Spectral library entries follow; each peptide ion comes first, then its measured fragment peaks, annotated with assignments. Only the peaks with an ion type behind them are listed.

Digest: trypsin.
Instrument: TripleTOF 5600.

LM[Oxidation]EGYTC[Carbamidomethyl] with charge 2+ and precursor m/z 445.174
* {136.077, 0.63} [Imm-Y]
* {197.128, 0.51} [b2-CH4SO]
* {261.125, 1.00} [b2]
* {326.171, 0.38} [b3-CH4SO]
* {390.171, 0.89} [b3]
* {436.668, 0.27} [precursor-NH3++]
* {500.173, 0.22} [y4]
* {610.253, 0.32} [b5]
Conf.: 90%

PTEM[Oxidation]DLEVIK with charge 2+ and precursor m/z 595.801
* {129.100, 0.10} [y1-H2O]
* {147.111, 0.08} [y1]
* {171.111, 0.08} [a2]
* {181.096, 0.06} [b2-H2O]
* {260.195, 0.08} [y2]
* {310.142, 0.08} [b3-H2O]
* {457.181, 0.06} [b4-H2O]
* {547.284, 0.06} [y9++]
* {590.206, 0.12} [b5]
* {703.284, 0.06} [b6]
* {799.450, 0.09} [y7-CH4SO]
* {863.452, 0.08} [y7]
* {931.415, 0.06} [b8]
* {992.487, 0.17} [y8]
* {1044.485, 0.10} [b9]
* {1093.551, 0.10} [y9]
* {1190.592, 1.00} [precursor]
Conf.: 99%

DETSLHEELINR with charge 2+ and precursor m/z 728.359
* {110.072, 0.74} [Imm-H]
* {217.081, 0.37} [a2]
* {402.250, 0.31} [y3]
* {455.740, 0.31} [y7++]
* {515.335, 0.43} [y4]
* {644.370, 0.25} [y5]
* {773.416, 0.74} [y6]
* {910.472, 1.00} [y7]
* {1110.590, 0.38} [y9]
* {1340.662, 0.43} [y11]
Conf.: 98%